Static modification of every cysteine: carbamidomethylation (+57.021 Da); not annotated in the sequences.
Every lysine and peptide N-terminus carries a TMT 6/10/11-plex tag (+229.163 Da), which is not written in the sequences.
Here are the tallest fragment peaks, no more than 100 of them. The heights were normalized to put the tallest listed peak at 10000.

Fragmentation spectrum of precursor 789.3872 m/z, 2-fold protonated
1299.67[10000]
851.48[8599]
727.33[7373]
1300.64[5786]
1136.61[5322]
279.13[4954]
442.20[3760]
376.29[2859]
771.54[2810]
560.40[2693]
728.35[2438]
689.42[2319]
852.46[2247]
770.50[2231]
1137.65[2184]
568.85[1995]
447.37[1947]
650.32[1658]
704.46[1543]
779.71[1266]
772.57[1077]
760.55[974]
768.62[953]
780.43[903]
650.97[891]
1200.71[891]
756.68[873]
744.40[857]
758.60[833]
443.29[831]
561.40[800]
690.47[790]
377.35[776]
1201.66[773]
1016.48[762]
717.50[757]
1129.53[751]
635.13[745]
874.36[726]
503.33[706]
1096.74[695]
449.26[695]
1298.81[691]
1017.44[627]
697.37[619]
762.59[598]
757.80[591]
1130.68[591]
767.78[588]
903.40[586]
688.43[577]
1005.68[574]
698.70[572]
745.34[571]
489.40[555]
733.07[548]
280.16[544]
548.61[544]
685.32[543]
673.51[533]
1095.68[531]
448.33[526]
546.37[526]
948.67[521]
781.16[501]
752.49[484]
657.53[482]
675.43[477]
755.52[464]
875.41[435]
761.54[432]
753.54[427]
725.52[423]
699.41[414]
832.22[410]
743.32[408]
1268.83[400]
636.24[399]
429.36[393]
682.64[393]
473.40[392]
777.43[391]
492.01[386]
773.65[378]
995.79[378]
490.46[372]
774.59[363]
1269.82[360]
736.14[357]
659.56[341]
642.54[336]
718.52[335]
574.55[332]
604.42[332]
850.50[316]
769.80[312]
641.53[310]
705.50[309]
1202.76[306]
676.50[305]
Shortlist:
1. AFQQFPGMYPY | very high, 99%
Modified residues: only the fixed ones | Theoretical neutral mass: 1576.7587 Da | Matched intensity: 50% | Bonds covered: 7 of 10 | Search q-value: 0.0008 | From protein: Photosystem II extrinsic protein U (psbU, Q31M07) | Peptide ends: one end was not made by the enzyme | Residues whose order the peaks leave open: A1-F2, P10-Y11
Matched peaks: 279.13 [y2], 442.20 [y3], 443.29 [y3 isotope], 448.33 [b2], 704.46 [b4], 705.50 [b4 isotope], 727.33 [y6], 728.35 [y6 isotope], 780.43 [p-H2O++], 851.48 [b5], 852.46 [b5 isotope], 874.36 [y7], 875.41 [y7 isotope], 948.67 [b6], 1005.68 [b7], 1136.61 [b8], 1137.65 [b8 isotope], 1299.67 [b9], 1300.64 [b9 isotope]

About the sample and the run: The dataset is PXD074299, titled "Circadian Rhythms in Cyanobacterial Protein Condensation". The sample derives from Synechococcus elongatus PCC 7942 = FACHB-805. Conditions of this sample: strain: PCC 7942; time: dusk; extract: insoluble pellet fraction. Digestion protease: trypsin. MS/MS on Orbitrap Fusion Lumos, fragmentation by CID. MS2 resolution: low (0.5 m/z tolerance).